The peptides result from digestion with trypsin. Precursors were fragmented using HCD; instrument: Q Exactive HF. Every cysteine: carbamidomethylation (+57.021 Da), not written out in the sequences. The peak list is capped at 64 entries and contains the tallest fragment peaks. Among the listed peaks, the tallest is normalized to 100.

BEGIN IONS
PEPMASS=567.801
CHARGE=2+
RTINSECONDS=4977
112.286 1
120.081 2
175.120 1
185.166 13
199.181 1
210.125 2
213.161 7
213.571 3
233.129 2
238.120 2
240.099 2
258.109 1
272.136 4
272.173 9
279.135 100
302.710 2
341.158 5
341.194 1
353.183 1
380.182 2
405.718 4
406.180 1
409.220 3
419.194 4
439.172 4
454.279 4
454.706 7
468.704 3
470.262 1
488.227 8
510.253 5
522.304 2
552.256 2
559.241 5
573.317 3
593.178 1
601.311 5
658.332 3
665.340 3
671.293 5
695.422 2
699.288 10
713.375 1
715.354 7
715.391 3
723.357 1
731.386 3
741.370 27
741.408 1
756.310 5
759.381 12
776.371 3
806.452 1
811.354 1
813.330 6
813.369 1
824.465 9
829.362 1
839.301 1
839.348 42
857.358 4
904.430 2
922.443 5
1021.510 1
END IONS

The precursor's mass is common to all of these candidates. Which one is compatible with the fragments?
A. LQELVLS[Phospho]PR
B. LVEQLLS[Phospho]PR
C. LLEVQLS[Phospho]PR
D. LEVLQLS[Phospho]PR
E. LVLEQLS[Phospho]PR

Answer: B
b and y ions matched in the spectrum: 5 for A, 9 for B, 5 for C, 5 for D and 7 for E.

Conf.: 0.99
What each peak is: 175.120: y1, 185.166: a2, 213.161: b2, 272.173: y2, 341.194: y3-H3PO4, 439.172: y3, 454.279: y4-H3PO4, 470.262: b4, 552.256: y4, 665.340: y5, 695.422: y6-H3PO4, 776.371: y6-NH3, 824.465: y7-H3PO4, 904.430: y7-H2O, 922.443: y7, 1021.510: y8